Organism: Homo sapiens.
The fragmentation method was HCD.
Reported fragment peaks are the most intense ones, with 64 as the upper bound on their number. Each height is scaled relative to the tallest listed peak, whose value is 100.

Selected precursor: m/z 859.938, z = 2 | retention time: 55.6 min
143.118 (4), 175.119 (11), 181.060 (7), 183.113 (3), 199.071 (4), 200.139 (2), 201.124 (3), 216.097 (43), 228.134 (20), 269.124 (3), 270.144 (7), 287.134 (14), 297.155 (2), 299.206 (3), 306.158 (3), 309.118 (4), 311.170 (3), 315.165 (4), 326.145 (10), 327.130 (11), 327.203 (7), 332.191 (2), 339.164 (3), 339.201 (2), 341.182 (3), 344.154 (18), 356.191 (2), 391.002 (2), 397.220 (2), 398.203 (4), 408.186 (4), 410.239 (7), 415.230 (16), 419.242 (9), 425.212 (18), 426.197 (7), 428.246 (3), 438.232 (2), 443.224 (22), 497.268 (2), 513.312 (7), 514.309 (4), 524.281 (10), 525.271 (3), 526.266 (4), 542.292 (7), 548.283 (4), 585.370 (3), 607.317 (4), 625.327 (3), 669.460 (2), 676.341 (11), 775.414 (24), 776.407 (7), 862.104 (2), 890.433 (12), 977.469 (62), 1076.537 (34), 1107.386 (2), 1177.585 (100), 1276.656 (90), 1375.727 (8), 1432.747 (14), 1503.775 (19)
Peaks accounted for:
175.119 → y1 +R
306.158 → y2 +M
419.242 → y3 +L
548.283 → y4 +E
676.341 → y5 +Q
775.414 → y6 +V
890.433 → y7 +D
977.469 → y8 +S
1076.537 → y9 +V
1177.585 → y10 +T
1276.656 → y11 +V
1375.727 → y12 +V
1432.747 → y13 +G
1503.775 → y14 +A
216.097 → b2 +SQ
287.134 → b3 +A
344.154 → b4 +G
443.224 → b5 +V
542.292 → b6 +V
199.071 → b2-17
269.124 → b3-18
326.145 → b4-18
327.130 → b4-17
425.212 → b5-18
426.197 → b5-17
524.281 → b6-18
525.271 → b6-17
625.327 → b7-18
415.230 → a5
183.113 → int VT-18
200.139 → int VQ-28
201.124 → int VT
228.134 → int VQ
327.203 → int AGVV
356.191 → int QAGV
Best candidate: SQAGVVTVSDVQELMR, probability 99%
Formula: C71H123N21O26S; Backbone bonds with an ion: 14 of 15; Source protein: 26S proteasome non-ATPase regulatory subunit 9 (PSMD9, O00233); Species: Homo sapiens; Order taken from the database: S1-Q2